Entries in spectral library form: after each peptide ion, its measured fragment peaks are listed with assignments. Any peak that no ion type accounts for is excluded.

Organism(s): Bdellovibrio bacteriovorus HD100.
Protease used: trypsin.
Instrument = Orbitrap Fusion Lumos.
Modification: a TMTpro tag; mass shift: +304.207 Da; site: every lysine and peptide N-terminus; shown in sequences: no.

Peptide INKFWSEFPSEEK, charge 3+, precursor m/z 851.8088
305.214	185	cleaved tag
418.298	269	b1
451.318	478	y1
482.828	200	b3++
532.340	108	b2
556.361	230	b4++
580.357	154	y2
649.401	125	b5++
649.899	148	b5++ isotope
692.915	327	b6++
748.433	113	b7-H2O++
757.435	702	b7++
796.440	231	y4
830.968	634	b8++
845.805	205	prec-H2O+++
893.489	999	y5
1040.559	263	y6
1068.562	153	y12++
1152.583	104	y7-NH3
1169.610	137	y7
1256.635	102	y8
1297.780	105	b5
Estimated probability: 99%

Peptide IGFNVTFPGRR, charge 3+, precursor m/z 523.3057
120.081	368	immonium F
175.118	383	y1
243.150	246	y4++
305.214	120	cleaved tag
311.182	86	int. PGR
316.686	62	y5++
367.208	125	y6++
418.298	230	b1
468.266	329	y4-NH3
473.760	74	y8++
475.319	472	b2
485.292	400	y4
517.633	82	prec-NH3+++
575.808	154	y10++
594.394	105	a3
615.331	131	y5-NH3
622.387	541	b3
632.359	189	y5
716.380	259	y6-NH3
733.406	272	y6
736.428	999	b4
807.501	58	a5
832.471	62	y7
835.500	61	b5
918.536	64	b6-H2O
936.548	78	b6
946.518	90	y8
1133.583	196	y10-NH3
1150.617	151	y10
Estimated probability: 99%

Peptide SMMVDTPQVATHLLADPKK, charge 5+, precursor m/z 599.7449
305.214	113	cleaved tag
325.186	70	int. PQV
392.245	192	b1
451.319	999	y1
490.840	586	y3++
523.285	635	b2
583.872	306	y5++
640.413	214	y6++
654.326	755	b3
676.080	177	y13+++
696.956	149	y7++
765.483	113	y8++
868.414	232	b5
980.672	88	y3
Estimated probability: 99%